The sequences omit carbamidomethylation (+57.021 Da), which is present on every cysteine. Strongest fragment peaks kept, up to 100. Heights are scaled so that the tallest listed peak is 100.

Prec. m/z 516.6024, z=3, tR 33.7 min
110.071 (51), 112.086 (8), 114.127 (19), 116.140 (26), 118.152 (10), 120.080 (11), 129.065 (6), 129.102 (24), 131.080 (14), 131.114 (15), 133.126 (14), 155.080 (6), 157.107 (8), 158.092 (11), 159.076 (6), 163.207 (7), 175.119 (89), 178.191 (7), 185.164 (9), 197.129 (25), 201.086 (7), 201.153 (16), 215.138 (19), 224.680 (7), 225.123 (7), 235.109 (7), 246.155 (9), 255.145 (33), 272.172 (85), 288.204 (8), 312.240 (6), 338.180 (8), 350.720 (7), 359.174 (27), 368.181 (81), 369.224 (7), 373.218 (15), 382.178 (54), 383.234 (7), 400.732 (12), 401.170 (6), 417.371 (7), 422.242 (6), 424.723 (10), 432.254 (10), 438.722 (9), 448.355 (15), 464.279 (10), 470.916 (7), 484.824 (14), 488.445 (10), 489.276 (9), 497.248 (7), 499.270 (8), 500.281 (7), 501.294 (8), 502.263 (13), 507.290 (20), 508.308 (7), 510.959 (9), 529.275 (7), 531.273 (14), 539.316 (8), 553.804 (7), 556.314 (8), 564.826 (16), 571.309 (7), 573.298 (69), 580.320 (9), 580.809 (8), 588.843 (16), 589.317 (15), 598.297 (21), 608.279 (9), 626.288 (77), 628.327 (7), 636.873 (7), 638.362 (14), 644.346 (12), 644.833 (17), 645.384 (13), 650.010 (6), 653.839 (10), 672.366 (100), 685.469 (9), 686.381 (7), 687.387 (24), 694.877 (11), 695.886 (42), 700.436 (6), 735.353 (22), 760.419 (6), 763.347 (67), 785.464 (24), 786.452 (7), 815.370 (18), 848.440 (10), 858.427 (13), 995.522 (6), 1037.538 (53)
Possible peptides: {"EDRPGAHIVAETPR": "very high"}
Chemical formula: C65H106N22O22 | Intensity explained: 43% | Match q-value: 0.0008 | Protein: Serine/arginine repetitive matrix protein 3 (Srrm3, Q80WV7) | Order taken from the database: E1-A6
Annotated peaks:
110.071,Imm-H
112.086,Imm-R-NH3
129.065,int GA
155.080,int PG
157.107,y1-H2O
158.092,y1-NH3
175.119,y1
201.086,int AE
255.145,y2-NH3
272.172,y2
373.218,y3
382.178,b7++
438.722,b8++
502.263,y4
573.298,y5
598.297,a6
608.279,b6-H2O
626.288,b6
672.366,y6
735.353,a7
763.347,b7
858.427,b8-H2O

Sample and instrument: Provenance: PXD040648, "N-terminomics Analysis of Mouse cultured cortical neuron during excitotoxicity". In terms of species, the sample is from Mus musculus. The study asks which neuronal proteins are proteolytically processed during glutamate-induced excitotoxicity, using N-terminomics (TAILS) on cultured mouse cortical neurons. Untreated neurons and neurons treated with 100 µM glutamate, with or without 20 µM calpeptin, for 30 or 240 min were differentially dimethyl-labelled and combined 1:1, in three biological replicates. These runs appear to be fractions of a calpeptin plus glutamate, 240 min, replicate 3 mix. Conditions of this sample: strain: C57BL/6; material: primary cortical neurons (embryonic, 7 days in vitro); medium: neurobasal medium with B27; extract: N-terminal peptide enrichment (TAILS); fraction: fraction 2. For digestion, trypsin was used. Which instrument and fragmentation? LTQ Orbitrap and HCD.